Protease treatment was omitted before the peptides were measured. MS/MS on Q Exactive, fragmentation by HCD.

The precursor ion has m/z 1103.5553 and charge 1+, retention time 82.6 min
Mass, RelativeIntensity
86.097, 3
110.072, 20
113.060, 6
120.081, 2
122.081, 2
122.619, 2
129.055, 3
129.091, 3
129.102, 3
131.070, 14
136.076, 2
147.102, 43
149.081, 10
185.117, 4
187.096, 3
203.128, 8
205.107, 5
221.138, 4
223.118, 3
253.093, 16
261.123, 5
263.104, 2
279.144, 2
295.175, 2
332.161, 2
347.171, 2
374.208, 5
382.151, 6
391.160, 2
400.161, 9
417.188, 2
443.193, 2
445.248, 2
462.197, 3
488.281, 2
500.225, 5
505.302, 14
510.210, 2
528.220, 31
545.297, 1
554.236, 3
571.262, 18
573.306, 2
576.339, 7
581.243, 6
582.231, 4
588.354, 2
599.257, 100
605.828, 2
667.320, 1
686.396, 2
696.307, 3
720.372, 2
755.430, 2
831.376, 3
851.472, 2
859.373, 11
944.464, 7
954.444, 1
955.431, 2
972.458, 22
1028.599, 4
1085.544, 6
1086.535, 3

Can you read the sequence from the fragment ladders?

Precursor record: m/z 1103.5553 | charge 1+ | neutral mass 1102.548 Da.

y-ion series, C-terminus onward, starting at 19.018 (water plus a proton):
y 505.302: +486.284 = a stretch that the mass alone does not identify
y 576.339: +71.037 = A
y 851.472: +275.133 = a gap that may be F + Q, or K + M(+15.99) (this step gives no order)
MH+ exceeds the last y ion by 252.08, corresponding to a gap that may be D + H (this step gives no order)

We read the b series from the N-terminus, starting from a proton (1.007):
b2 253.093: +252.086 = a gap that may be D + H (this step gives no order)
b3 400.161: +147.068 = F
b4 528.220: +128.059 = Q
b5 599.257: +71.037 = A
b6 696.307: +97.050 = P
b7 859.373: +163.066 = Y
b8 972.458: +113.085 = L/I
Beyond the last b ion, up to the whole peptide (MH+, less water): 113.09 = L/I

That gives [252.086]FQAPYLL; these steps do not settle the rest. I and L are not distinguished.

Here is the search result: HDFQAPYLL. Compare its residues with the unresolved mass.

The gap of 252.086 is HD, calculated 252.086.
The peptide's calculated mass is 1102.545 Da.

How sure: almost certain
Fragment assignments: 505.30 y4 | 576.34 y5 | 851.47 y7 | 253.09 b2 | 400.16 b3 | 528.22 b4 | 599.26 b5 | 696.31 b6 | 859.37 b7 | 972.46 b8 | 510.21 b4-H2O | 581.24 b5-H2O | 582.23 b5-NH3 | 954.44 b8-H2O | 955.43 b8-NH3 | 500.23 a4 | 571.26 a5 | 831.38 a7 | 944.46 a8 | 1085.54 p-H2O | 1086.54 p-NH3 | 261.12 internal-PY | 263.10 internal-DF | 332.16 internal-APY | 347.17 internal-FQA | 374.21 internal-PYL | 391.16 internal-DFQ | 445.25 internal-APYL | 462.20 internal-DFQA | 86.10 imm. L/I | 110.07 imm. H | 120.08 imm. F | 136.08 imm. Y